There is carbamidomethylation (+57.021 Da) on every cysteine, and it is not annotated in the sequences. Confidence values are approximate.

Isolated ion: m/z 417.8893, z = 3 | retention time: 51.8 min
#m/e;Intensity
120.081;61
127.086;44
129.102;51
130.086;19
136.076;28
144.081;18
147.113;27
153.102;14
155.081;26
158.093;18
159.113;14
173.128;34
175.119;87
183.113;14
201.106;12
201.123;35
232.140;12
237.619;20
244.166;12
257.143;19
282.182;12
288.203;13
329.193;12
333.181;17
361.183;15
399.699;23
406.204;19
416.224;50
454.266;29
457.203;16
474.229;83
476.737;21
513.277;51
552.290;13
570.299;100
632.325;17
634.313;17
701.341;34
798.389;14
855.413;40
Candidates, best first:
- ISVPGPMGPSGPR (confidence 0.99)
Chemical formula: C54H90N16O16S | Calculated mass: 1250.6441 Da | From protein: Collagen alpha-1(I) chain (COL1A1, P02452) | Location: 175-187 | Organism: Homo sapiens | Residues whose order the peaks leave open: I1-S2, G11-P12
Peak labels: 570.299 y6, 175.119 y1, 513.277 y5, 416.224 y4, 127.086 internal PG-CO, 855.413 y9, 201.123 b2, 701.341 y7, 173.128 a2, 454.266 b5, 155.081 internal PG, 399.699 y8 2+, 476.737 y10 2+, 257.143 y5 2+, 158.093 y1-NH3, 798.389 y8, 183.113 b2-H2O, 552.290 y6-H2O, 329.193 y3, 282.182 b3-H2O

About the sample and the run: The sample derives from Homo sapiens. How were the ions fragmented? By HCD.